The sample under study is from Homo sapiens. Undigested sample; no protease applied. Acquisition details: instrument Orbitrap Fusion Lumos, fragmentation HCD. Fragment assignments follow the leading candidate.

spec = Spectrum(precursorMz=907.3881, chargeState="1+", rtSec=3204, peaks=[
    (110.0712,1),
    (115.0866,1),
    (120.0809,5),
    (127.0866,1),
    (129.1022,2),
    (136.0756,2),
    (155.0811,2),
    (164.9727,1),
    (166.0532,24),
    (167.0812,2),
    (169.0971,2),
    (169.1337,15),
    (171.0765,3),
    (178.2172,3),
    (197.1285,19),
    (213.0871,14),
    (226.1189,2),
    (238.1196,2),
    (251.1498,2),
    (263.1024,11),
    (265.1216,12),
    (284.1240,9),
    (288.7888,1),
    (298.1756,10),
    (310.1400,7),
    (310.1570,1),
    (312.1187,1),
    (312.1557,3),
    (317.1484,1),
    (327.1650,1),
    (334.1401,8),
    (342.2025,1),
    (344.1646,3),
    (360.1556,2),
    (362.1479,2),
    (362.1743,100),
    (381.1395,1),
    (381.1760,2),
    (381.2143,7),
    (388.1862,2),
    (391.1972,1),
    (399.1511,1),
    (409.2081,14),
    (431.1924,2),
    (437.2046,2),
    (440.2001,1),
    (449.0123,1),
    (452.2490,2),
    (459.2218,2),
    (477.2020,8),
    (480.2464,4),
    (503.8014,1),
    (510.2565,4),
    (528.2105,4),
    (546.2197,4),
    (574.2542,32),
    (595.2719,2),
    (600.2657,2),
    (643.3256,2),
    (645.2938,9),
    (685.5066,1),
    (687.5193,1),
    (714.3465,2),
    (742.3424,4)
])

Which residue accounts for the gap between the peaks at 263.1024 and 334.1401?
Here the gap is 71.0377, a match for alanine (A) with its residue mass of 71.0371.

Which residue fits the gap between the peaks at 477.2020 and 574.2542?
Between the peaks lies a gap of 97.0522, matching proline (P), for which the residue mass is 97.0528.

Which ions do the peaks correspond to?
m/z 166.0532: y1 +M[+15.9949]
m/z 265.1216: y2 +V
m/z 362.1743: y3 +P
m/z 477.2020: y4 +D
m/z 574.2542: y5 +P
m/z 645.2938: y6 +A
m/z 263.1024: b2 +FD
m/z 334.1401: b3 +A
m/z 431.1924: b4 +P
m/z 546.2197: b5 +D
m/z 742.3424: b7 +PV
m/z 298.1756: y3-CH4SO
m/z 344.1646: y3-H2O
m/z 510.2565: y5-CH4SO
m/z 528.2105: b5-H2O
m/z 714.3465: a7
m/z 169.0971: int. AP
m/z 169.1337: int. PV-CO
m/z 197.1285: int. PV
m/z 213.0871: int. PD
m/z 284.1240: int. DAP
m/z 310.1400: int. PDP
m/z 312.1557: int. DPV
m/z 381.1760: int. APDP
m/z 399.1511: int. DAPD
m/z 409.2081: int. PDPV
m/z 120.0809: immonium F

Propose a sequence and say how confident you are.
FDAPDPVM[+15.9949] (confidence 0.99)